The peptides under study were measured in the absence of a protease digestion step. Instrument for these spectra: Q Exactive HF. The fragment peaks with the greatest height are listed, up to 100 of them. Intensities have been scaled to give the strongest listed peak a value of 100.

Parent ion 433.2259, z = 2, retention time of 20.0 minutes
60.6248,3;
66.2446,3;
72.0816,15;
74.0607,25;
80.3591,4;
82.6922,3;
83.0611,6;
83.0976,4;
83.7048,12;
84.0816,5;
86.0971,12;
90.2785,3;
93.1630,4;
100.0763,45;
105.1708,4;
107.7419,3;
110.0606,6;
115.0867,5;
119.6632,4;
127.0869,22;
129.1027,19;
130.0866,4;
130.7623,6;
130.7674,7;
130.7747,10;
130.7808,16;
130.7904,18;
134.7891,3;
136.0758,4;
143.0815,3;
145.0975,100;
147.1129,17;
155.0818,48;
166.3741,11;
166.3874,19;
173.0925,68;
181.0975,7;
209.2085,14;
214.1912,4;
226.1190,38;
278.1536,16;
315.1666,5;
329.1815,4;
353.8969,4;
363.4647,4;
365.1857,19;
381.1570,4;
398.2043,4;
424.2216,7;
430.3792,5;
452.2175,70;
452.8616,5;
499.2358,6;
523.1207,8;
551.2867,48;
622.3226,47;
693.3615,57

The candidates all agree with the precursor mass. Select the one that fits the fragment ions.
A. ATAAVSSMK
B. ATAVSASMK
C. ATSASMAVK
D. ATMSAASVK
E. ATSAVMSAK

A. Matching b and y ions: 9 for A, 6 for B, 3 for C, 3 for D and 3 for E.

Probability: 99%
Ions assigned: 147.1129 y1 +K; 278.1536 y2 +M; 365.1857 y3 +S; 452.2175 y4 +S; 551.2867 y5 +V; 622.3226 y6 +A; 693.3615 y7 +A; 173.0925 b2 +AT; 315.1666 b4 +AA; 129.1027 y1-H2O; 130.0866 y1-NH3; 155.0818 b2-H2O; 226.1190 b3-H2O; 145.0975 a2; 424.2216 p-H2O^2; 115.0867 internal AA-CO; 143.0815 internal AA; 329.1815 internal AAVS; 72.0816 imm. V; 74.0607 imm. T; 84.0816 imm. K-NH3